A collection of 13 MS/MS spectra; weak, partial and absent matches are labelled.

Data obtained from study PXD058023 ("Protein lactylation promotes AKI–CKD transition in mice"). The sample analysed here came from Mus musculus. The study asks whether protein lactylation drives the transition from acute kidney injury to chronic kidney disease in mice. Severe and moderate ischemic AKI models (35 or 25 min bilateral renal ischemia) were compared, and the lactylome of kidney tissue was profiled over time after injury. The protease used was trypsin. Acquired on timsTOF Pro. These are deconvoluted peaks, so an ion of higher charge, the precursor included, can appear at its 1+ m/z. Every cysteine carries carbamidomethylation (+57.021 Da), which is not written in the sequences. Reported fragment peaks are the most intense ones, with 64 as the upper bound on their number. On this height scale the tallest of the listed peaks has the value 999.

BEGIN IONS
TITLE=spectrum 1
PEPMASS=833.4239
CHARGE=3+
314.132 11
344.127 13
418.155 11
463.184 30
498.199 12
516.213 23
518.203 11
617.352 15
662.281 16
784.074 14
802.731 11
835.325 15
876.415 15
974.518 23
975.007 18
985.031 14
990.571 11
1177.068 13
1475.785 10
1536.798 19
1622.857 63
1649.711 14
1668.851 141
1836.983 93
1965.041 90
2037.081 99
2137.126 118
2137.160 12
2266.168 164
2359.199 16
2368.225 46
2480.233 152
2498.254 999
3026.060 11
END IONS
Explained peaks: y8+ 990.57, y12+ 1475.79, y13+ 1622.86, y14+ 1836.98, y15+ 1965.04, y17+ 2137.13, y18+ 2266.17, b4+ 463.18, b6+ 662.28, b7+ 876.42, y15-NH3++ 974.52, b3-H2O+ 344.13, b5-H2O+ 516.21, p+ 2498.25
Proposed peptide: MTETAQK[hydroxyisobutyryl]FQDIEETHLIHIK (40%); or anything else (60%)

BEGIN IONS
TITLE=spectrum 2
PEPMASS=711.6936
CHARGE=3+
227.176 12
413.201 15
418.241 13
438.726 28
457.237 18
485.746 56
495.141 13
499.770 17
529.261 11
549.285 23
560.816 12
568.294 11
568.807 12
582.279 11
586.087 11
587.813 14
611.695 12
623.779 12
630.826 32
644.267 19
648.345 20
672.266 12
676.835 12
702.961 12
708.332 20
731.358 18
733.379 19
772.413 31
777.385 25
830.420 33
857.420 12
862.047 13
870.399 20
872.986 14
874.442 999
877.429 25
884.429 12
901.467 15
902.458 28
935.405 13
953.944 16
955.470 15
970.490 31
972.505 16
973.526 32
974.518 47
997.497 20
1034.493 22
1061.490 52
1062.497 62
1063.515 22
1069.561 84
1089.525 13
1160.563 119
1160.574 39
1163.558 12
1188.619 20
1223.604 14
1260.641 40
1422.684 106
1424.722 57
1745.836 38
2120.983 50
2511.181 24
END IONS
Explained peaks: y3+ 549.29, y4+ 648.35, y5+ 777.39, y6+ 874.44, y7+ 973.53, y15++ 953.94, b2+ 227.18, b6+ 731.36, b7+ 830.42, b8+ 901.47, b9+ 1061.49, b10+ 1160.56, y6-NH3+ 857.42, PDEVAC internal 672.27, b9+ iso1 1062.50
Proposed peptide: ILYPDEVACVVPEVCK[hydroxyisobutyryl]R (90%)

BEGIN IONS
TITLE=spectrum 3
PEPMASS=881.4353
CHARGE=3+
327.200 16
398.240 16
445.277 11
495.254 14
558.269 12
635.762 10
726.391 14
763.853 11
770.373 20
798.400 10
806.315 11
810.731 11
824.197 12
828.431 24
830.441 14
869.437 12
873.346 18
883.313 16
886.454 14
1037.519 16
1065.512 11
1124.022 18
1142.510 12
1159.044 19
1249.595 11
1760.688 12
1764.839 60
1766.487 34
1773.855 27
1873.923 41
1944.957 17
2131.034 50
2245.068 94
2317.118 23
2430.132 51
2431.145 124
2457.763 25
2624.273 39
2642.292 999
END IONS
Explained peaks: y4+ 445.28, y13+ 1773.86, y17++ 1065.51, y18+ 2245.07, y20+ 2430.13, b3+ 327.20, b4+ 398.24, b8+ 770.37, b9+ 869.44, b5-H2O+ 495.25, p+ 2642.29, y20+ iso1 2431.15
Proposed peptide: LVNADGEAVYCK[hydroxyisobutyryl]FHYKTDQGIK (20%); or LVNADGEAVYCKFHYK[hydroxyisobutyryl]TDQGIK (15%); or anything else (65%)
The doubt is over which residue is modified.

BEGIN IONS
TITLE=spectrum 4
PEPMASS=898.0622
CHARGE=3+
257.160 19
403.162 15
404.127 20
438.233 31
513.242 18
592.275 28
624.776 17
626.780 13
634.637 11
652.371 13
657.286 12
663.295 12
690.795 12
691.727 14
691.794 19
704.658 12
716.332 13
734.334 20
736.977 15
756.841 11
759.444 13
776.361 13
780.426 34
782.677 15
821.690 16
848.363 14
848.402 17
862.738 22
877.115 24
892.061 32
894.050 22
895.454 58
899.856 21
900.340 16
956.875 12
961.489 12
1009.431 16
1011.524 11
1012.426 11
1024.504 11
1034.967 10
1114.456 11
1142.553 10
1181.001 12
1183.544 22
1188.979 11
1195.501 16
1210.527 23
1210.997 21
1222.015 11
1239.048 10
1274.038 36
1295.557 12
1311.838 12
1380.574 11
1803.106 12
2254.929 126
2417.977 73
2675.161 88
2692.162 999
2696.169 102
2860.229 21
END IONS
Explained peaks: y3+ 438.23, y4+ 652.37, y5+ 780.43, y6+ 895.45, y8+ 1183.54, y8++ 592.28, y11++ 756.84, b3+ 403.16, b11+ 1380.57, b11++ 690.80, b15++ 956.88, b17+ 2254.93, b18+ 2417.98, y2-H2O+ 257.16, y9-NH3+ 1295.56, p-H2O+++ 892.06, p+ 2692.16, CQD internal 404.13
Proposed peptide: DTWVEHWPEAEECQDQK[hydroxyisobutyryl]YQK (40%); or anything else (60%)

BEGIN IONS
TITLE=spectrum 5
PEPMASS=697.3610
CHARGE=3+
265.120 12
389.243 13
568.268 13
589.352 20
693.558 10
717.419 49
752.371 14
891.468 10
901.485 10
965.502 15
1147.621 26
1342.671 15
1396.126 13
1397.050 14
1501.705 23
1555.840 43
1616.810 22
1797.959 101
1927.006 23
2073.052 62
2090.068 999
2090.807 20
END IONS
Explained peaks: y3+ 389.24, y5+ 589.35, y6+ 717.42, y9+ 1147.62, y13+ 1555.84, y15+ 1797.96, y16+ 1927.01, b12+ 1501.71, a2+ 265.12, p+ 2090.07
Proposed peptide: YEELSHLAESK[hydroxyisobutyryl]QISLEK (40%); or anything else (60%)

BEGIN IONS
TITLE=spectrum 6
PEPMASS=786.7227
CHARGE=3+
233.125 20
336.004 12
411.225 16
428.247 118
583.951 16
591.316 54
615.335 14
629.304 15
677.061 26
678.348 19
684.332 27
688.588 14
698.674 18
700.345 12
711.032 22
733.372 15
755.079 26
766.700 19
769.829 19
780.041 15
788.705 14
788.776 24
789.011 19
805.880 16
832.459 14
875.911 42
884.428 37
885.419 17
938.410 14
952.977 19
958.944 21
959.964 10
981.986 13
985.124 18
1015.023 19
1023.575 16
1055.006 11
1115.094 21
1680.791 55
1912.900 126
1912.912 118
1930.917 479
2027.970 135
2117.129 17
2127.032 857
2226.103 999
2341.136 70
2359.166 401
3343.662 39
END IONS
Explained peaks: y4+ 428.25, y5+ 591.32, y6+ 678.35, b16++ 884.43, b17+ 1930.92, b18+ 2027.97, b19+ 2127.03, b20+ 2226.10, y4-NH3+ 411.23, b16-NH3++ 875.91, b17-H2O+ 1912.90, b19-H2O++ 1055.01
Proposed peptide: IAK[hydroxyisobutyryl]DRDNHCGLATAASYPVVN (35%); or anything else (65%)

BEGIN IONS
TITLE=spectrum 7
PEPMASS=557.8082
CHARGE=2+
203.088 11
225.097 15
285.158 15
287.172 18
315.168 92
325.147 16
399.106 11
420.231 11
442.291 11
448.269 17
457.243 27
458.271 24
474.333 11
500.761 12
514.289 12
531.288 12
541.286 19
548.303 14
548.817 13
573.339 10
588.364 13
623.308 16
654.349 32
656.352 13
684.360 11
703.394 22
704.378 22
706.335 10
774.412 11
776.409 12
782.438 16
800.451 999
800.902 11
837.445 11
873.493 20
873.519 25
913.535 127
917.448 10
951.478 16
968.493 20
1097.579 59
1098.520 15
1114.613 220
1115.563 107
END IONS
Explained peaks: y3+ 474.33, y4+ 588.36, y5+ 703.39, y6+ 800.45, y7+ 913.54, y8++ 514.29, b3+ 315.17, b8+ 968.49, y6-H2O+ 782.44, y7-H2O++ 448.27, b8-NH3+ 951.48, a3+ 287.17, p+ 1114.61
Proposed peptide: SNLPDNLK[hydroxyisobutyryl]K (85%); or anything else (15%)

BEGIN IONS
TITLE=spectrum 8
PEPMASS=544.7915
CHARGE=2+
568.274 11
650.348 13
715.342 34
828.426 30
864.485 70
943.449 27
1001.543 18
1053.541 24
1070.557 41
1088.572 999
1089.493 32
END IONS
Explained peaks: y5+ 650.35, y6+ 864.49, y7+ 1001.54, b4+ 568.27, b5+ 715.34, b6+ 828.43, p+ 1088.57
Proposed peptide: SHK[hydroxyisobutyryl]EFLNK (40%); or anything else (60%)

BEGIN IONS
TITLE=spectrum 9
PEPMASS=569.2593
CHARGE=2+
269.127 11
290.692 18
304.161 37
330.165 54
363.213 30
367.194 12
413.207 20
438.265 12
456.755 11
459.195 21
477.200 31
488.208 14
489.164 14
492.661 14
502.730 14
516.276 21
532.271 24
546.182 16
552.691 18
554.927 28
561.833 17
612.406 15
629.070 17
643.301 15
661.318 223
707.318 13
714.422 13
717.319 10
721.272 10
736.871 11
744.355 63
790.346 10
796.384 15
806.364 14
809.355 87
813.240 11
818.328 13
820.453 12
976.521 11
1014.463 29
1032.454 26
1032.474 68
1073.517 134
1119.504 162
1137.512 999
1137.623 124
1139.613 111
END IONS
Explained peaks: y2+ 304.16, y4+ 532.27, y5+ 661.32, b2+ 330.17, b3+ 477.20, b5+ 721.27, y5-H2O+ 643.30, y6-CH4SO+ 744.36, y6-H2O+ 790.35, p+ 1137.51
Proposed peptide: DK[hydroxyisobutyryl]M[Oxidation]EDIER (90%)

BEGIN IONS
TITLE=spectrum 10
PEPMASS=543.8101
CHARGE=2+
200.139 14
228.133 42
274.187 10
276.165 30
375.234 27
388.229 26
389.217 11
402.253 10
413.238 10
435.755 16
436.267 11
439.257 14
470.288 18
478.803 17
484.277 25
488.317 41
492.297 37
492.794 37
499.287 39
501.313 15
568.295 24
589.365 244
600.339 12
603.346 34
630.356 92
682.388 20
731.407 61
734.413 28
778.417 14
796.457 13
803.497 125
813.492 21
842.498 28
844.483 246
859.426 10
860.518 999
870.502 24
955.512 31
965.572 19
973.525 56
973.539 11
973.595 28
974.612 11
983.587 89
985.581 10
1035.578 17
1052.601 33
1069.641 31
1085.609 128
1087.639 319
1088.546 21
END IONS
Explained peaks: y2+ 274.19, y3+ 389.22, y4+ 603.35, y5+ 731.41, y6+ 844.48, y7+ 973.53, b4+ 484.28, y7-H2O+ 955.51
Proposed peptide: LELQK[hydroxyisobutyryl]DVR (40%); or anything else (60%)

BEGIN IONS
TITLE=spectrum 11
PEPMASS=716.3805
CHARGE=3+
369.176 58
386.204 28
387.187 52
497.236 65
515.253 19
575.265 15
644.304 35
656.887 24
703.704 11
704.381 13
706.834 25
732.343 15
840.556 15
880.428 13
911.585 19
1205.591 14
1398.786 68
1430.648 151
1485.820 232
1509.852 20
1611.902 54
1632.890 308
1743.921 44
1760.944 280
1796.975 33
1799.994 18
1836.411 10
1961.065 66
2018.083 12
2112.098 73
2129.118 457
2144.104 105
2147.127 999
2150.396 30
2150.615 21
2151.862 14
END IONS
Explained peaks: y7+ 840.56, y8+ 911.59, y13+ 1398.79, y14+ 1485.82, y15+ 1632.89, y16+ 1760.94, y17+ 1961.07, y18+ 2018.08, b3+ 387.19, y16-NH3+ 1743.92, b3-H2O+ 369.18, b4-H2O+ 497.24, b5-H2O+ 644.30, p+ 2147.13, GK[Lactyl]Q internal 386.20
Proposed peptide: EGK[Lactyl]QFSSAEEAALKEPIIK (40%); or anything else (60%)

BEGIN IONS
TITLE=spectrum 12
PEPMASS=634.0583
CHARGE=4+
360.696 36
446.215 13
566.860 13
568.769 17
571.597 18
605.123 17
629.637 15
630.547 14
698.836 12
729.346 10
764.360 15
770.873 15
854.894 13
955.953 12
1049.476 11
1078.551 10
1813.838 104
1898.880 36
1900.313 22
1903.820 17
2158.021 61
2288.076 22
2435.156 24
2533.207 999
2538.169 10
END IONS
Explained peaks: nothing assigned
Proposed peptide: not identified

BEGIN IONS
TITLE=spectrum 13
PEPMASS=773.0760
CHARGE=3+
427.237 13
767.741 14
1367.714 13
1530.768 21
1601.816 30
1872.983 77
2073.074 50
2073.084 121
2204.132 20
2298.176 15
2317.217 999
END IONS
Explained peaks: y13+ 1367.71, y14+ 1530.77, y15+ 1601.82, y17+ 1872.98, y19+ 2073.08, y20+ 2204.13, b4-H2O+ 427.24, p+ 2317.22
Proposed peptide: LMSLGK[hydroxyisobutyryl]AYGIESHVLSPAETK (40%); or anything else (60%)